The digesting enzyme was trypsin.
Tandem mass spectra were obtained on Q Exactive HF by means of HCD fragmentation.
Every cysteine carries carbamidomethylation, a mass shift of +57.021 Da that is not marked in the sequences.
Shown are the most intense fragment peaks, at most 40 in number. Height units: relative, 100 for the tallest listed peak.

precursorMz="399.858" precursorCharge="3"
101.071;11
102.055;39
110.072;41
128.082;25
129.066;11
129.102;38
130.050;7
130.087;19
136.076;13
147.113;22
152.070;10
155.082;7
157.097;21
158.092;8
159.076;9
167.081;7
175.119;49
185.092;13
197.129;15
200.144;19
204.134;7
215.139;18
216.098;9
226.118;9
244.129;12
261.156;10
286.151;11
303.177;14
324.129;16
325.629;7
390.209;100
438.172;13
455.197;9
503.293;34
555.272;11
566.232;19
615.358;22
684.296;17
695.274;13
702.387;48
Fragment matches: 390.209: y3, 175.119: y1, 110.072: imm(H), 102.055: imm(E), 503.293: y4, 566.232: b5, 324.129: b3, 303.177: y2, 695.274: b6, 438.172: b4, 101.071: imm(Q), 286.151: y2-NH3, 216.098: int. SQ, 159.076: a2, 158.092: y1-NH3
Ranking:
* DAHNQELSQR, probability 99%
PTMs: none
Elemental formula: C47H76N18O19
Matched intensity: 49%
Backbone bonds with an ion: 7 of 9